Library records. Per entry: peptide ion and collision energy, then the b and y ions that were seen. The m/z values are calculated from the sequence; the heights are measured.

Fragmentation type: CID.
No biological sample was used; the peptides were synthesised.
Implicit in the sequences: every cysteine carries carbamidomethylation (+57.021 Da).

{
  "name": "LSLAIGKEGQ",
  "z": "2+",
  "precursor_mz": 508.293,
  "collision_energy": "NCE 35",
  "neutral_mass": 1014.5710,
  "mzs": [902.494,869.509,815.462,812.488,702.378,683.445,631.341,555.350,518.257,498.329,461.235,451.751,435.258,408.235,406.747,385.245,333.140,316.174,314.207,204.098,201.123],
  "intensities": [30,70,150,50,310,30,630,40,1000,360,100,30,20,110,10,370,20,30,70,20,50],
  "ion": ["y9","b9","y8","b8","y7","b7","y6","b6","y5","b5","y4","y9^2","b9^2","y8^2","b8^2","b4","y3","y6^2","b3","y2","b2"]
}

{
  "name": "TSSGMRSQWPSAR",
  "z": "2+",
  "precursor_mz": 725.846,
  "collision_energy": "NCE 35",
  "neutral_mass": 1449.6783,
  "mzs": [1276.574,1205.537,1021.452,987.512,835.373,831.411,744.379,707.314,675.323,638.791,631.807,620.282,616.320,603.272,588.291,559.756,511.230,494.260,464.181,430.241,333.140,246.156],
  "intensities": [414,103,1000,69,310,724,241,759,172,34,241,310,552,69,138,172,34,69,34,931,69,69],
  "ion": ["b12","b11","b9","y8","b8","y7","y6","b7","y12^2","b12^2","y11^2","b6","y5","b11^2","y10^2","b10^2","b9^2","y8^2","b5","y4","b4","y2"]
}

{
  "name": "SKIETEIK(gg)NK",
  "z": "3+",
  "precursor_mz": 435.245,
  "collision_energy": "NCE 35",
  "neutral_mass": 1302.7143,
  "mzs": [846.468,801.435,745.420,688.351,616.378,579.312,559.309,544.801,522.290,503.294,488.259,458.261,423.738,401.221,373.214,344.679,329.218,308.692,280.158,261.156,252.150,216.134,147.113],
  "intensities": [30,120,40,610,420,70,140,180,190,1000,50,150,510,110,30,220,40,380,80,410,70,130,30],
  "ion": ["y6","b7","y5","b6","y4","b9^2","b5","y8^2","b8^2","y3","y7^2","b4","y6^2","b7^2","y5^2","b6^2","b3","y4^2","b5^2","y2","y3^2","b2","y1"]
}

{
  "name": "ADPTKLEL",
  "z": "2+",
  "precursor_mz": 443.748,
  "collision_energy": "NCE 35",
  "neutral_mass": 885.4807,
  "mzs": [755.393,700.424,378.200,350.716,313.679,187.071],
  "intensities": [60,150,50,1000,20,50],
  "ion": ["b7","y6","b7^2","y6^2","b6^2","b2"]
}

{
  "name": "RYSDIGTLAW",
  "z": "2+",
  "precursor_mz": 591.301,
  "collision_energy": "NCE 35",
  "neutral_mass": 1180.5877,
  "mzs": [977.505,906.468,793.384,775.398,692.336,660.372,635.315,547.287,522.231,490.266,489.256,453.738,389.218,276.134,205.097],
  "intensities": [1000,420,160,30,30,20,130,100,40,150,570,230,70,220,340],
  "ion": ["b9","b8","b7","y7","b6","y6","b5","y5","b4","y4","b9^2","b8^2","y3","y2","y1"]
}

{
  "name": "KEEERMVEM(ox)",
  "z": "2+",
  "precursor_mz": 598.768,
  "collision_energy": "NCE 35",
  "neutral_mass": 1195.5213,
  "mzs": [1068.434,1031.483,939.391,902.440,810.348,681.306,525.205,516.230,451.724,387.187,295.096,258.619],
  "intensities": [643,286,428,428,214,143,143,1000,143,71,71,71],
  "ion": ["y8","b8","y7","b7","y6","y5","y4","b4","b7^2","b3","y2","b4^2"]
}

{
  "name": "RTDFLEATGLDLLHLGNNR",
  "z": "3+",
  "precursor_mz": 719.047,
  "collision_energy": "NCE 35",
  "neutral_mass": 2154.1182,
  "mzs": [1445.763,1332.679,1221.670,1219.595,1164.648,1104.568,1051.564,1000.016,991.484,949.492,936.537,934.463,891.979,876.968,848.457,833.415,823.453,818.444,791.915,762.378,710.369,697.381,666.843,661.862,633.336,611.339,610.301,582.828,573.310,552.788,526.286,520.251,496.246,468.772,467.735,460.226,417.211,412.230,403.205,381.693,373.183,355.688,289.162,258.156],
  "intensities": [200,110,120,340,20,40,130,70,260,70,100,120,240,110,520,150,250,30,640,180,1000,100,140,110,150,60,180,60,570,30,70,40,40,160,20,630,30,40,50,10,100,320,20,10],
  "ion": ["b13","b12","y11","b11","y10","b10","y9","y18^2","b9","y17^2","y8","b8","y16^2","b16^2","b15^2","b7","y7","y15^2","b14^2","b6","y6","y13^2","b12^2","y12^2","b5","y11^2","b11^2","y10^2","y5","b10^2","y9^2","b4","b9^2","y8^2","b8^2","y4","b7^2","y7^2","y3","b6^2","b3","y6^2","y2","b2"]
}

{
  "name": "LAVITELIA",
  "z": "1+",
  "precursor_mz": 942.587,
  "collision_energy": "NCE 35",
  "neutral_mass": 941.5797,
  "mzs": [853.539,740.455,627.371,546.313,498.329],
  "intensities": [1000,560,130,20,20],
  "ion": ["b8","b7","b6","y5","b5"]
}

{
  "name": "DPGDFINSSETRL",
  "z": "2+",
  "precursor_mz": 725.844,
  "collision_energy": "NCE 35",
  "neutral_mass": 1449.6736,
  "mzs": [1238.601,1181.580,1163.485,1066.553,1062.438,933.395,919.484,846.363,806.400,759.331,692.357,668.331,660.297,645.288,619.804,605.325,533.780,532.204,518.293,389.251,385.135,288.203,270.108,213.087],
  "intensities": [70,80,40,410,100,60,520,100,1000,180,330,310,760,620,30,200,10,360,100,190,200,40,80,10],
  "ion": ["y11","y10","b11","y9","b10","b9","y8","b8","y7","b7","y6","y12^2","b12^2","b6","y11^2","y5","y9^2","b5","y4","y3","b4","y2","b3","b2"]
}

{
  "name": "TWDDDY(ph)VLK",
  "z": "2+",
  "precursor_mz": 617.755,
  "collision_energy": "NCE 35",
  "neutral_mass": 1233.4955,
  "mzs": [1088.397,975.313,947.376,832.349,717.322,633.215,602.295,567.231,518.188,403.161,359.265,288.134,260.197],
  "intensities": [30,20,1000,170,40,20,50,110,20,50,20,230,160],
  "ion": ["b8","b7","y7","y6","y5","b5","y4","y8^2","b4","b3","y3","b2","y2"]
}

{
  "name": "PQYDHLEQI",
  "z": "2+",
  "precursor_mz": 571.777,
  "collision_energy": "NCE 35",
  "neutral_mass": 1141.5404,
  "mzs": [1045.495,1011.453,917.436,883.394,754.373,641.268,639.346,506.230,504.209,502.287,459.222,442.201,389.182,377.680,321.138,260.160,226.119],
  "intensities": [20,60,110,390,210,110,50,1000,60,30,70,140,50,50,20,70,110],
  "ion": ["y8","b8","y7","b7","y6","b5","y5","b8^2","b4","y4","y7^2","b7^2","b3","b6^2","b5^2","y2","b2"]
}

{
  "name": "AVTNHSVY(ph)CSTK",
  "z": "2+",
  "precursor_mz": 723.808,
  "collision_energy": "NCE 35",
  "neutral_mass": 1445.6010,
  "mzs": [1300.503,1276.503,1199.455,1175.455,1112.423,1061.412,952.392,924.353,837.321,738.253,709.363,688.289,638.755,610.294,588.231,556.715,531.210,523.262,495.223,476.700,462.680,386.203,335.193,272.160,248.160],
  "intensities": [40,60,30,70,90,300,140,1000,290,320,130,120,880,120,260,10,300,280,300,10,20,30,80,20,40],
  "ion": ["b11","y10","b10","y9","b9","y8","b8","y7","y6","y5","b7","y11^2","y10^2","b6","y9^2","b9^2","y8^2","b5","y4","b8^2","y7^2","b4","y3","b3","y2"]
}